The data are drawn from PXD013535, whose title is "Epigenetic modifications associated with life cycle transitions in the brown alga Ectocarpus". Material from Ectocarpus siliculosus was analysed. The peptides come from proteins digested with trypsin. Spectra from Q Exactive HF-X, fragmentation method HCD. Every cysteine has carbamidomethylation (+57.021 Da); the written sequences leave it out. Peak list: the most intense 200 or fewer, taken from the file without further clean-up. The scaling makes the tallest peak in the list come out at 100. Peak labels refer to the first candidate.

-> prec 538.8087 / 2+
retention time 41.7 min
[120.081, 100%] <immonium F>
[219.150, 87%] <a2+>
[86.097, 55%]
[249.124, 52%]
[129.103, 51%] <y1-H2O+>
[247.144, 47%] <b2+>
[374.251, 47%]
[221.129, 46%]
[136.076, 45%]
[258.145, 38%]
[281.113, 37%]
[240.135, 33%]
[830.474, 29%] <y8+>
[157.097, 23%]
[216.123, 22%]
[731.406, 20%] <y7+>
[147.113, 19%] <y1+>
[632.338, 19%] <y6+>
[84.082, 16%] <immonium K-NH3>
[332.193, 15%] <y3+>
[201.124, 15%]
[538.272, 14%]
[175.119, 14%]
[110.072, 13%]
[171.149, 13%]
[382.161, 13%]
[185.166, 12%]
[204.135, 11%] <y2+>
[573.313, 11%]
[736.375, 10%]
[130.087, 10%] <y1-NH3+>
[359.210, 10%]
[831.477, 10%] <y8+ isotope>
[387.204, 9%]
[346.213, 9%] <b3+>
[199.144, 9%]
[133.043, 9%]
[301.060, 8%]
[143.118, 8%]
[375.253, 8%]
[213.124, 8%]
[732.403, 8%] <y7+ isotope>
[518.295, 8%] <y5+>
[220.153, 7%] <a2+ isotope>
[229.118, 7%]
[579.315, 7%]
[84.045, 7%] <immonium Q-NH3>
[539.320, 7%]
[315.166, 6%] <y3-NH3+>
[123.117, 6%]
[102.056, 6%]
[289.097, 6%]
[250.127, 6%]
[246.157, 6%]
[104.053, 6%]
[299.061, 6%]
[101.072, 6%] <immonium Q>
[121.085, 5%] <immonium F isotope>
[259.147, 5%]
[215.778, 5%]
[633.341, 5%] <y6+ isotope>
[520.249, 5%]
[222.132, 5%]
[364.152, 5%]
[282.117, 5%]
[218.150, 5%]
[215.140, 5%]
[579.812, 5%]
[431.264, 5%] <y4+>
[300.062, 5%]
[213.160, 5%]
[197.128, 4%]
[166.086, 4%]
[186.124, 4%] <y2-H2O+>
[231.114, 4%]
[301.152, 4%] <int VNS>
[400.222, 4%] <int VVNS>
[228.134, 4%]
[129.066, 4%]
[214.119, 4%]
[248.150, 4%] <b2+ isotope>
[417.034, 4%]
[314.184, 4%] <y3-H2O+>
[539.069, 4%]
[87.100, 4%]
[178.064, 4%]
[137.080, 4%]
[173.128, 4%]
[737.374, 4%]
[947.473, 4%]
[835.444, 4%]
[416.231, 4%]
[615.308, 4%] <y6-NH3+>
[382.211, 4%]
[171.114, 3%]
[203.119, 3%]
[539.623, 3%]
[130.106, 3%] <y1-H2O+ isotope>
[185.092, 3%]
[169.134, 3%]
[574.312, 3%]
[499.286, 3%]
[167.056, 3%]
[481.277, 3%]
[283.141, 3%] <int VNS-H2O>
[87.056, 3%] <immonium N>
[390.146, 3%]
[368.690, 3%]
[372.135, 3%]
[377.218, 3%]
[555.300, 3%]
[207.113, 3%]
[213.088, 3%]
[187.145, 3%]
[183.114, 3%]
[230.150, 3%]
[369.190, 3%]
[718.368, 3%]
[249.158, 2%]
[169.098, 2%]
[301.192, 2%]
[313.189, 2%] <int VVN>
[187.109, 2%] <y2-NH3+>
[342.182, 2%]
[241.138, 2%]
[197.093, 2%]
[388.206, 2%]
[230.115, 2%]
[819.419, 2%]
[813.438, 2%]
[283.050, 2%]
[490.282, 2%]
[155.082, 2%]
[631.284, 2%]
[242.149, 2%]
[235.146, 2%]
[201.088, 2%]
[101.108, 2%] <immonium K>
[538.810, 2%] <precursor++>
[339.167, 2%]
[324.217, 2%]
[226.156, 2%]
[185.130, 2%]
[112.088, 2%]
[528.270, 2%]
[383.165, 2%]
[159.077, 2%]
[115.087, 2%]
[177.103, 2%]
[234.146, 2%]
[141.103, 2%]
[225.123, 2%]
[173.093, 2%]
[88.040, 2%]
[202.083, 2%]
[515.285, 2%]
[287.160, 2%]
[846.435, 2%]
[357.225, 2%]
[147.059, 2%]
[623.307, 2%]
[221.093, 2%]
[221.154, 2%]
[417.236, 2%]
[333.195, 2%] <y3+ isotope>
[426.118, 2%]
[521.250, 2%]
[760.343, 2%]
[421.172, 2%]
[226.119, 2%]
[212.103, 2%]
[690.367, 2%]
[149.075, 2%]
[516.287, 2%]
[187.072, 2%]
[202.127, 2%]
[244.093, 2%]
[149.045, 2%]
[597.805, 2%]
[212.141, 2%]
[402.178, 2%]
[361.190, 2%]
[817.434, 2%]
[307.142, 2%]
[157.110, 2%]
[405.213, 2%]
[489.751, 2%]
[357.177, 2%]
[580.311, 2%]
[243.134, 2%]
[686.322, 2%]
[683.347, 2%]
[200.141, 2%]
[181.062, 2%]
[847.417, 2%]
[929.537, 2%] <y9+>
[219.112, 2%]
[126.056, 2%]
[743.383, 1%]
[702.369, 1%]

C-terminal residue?
K, lysine.

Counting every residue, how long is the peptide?
10 residues in total.

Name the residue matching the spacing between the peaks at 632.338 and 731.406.
The residue matching the gap of 99.068 is valine (V), residue mass 99.068.

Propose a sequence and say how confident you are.
FVVVNSVQGK (0.99)

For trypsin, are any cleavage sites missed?
None present.

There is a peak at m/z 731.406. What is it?
m/z 731.406 represents y7+, namely the last 7 residues (VNSVQGK), charge 1+.

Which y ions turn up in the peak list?
y1, y2, y3, y4, y5, y6, y7, y8 and y9.